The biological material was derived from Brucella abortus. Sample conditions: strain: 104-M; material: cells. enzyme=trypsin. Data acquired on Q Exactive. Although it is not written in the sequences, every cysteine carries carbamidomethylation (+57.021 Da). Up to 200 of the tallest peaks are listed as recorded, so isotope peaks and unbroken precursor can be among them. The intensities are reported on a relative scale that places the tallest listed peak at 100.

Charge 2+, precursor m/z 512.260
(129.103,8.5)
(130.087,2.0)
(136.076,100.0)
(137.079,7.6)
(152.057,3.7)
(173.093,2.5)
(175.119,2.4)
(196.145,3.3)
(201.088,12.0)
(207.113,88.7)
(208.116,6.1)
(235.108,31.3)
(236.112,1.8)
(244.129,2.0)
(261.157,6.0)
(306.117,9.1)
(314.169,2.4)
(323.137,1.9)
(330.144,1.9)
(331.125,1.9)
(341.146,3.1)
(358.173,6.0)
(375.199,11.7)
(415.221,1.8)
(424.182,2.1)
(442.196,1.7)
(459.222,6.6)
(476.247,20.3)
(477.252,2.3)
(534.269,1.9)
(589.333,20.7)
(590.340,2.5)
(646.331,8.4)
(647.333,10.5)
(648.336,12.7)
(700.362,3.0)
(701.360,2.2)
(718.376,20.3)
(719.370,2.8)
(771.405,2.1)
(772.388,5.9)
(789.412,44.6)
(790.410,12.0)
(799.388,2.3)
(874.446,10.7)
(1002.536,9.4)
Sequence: AYAELTNNK
Reliability: almost certain, 99%
Could also be: -
Molecular formula: C44H70N12O16 | Share of listed intensity explained: 83% | Backbone bonds with an ion: 6 of 8 | From protein: DNA topoisomerase 4 subunit B (parE, Q577Z0) | Location: 360-368
Interpreted peaks: y(2) = 261.157 | y(3) = 375.199 | y(4) = 476.247 | y(5) = 589.333 | y(6) = 718.376 | y(7) = 789.412 | b(2) = 235.108 | y(1)-H2O = 129.103 | y(1)-NH3 = 130.087 | y(2)-NH3 = 244.129 | y(3)-NH3 = 358.173 | y(4)-NH3 = 459.222 | y(6)-H2O = 700.362 | y(7)-H2O = 771.405 | y(7)-NH3 = 772.388 | a(2) = 207.113 | int. AE-CO = 173.093 | int. AE = 201.088 | int. AEL = 314.169 | int. TNN = 330.144 | int. AELT = 415.221 | imm(Y) = 136.076 | imm(Y) iso1 = 137.079 | a(2) iso1 = 208.116 | b(2) iso1 = 236.112 | y(4) iso1 = 477.252 | y(5) iso1 = 590.340 | y(6)-H2O iso1 = 701.360 | y(7) iso1 = 790.410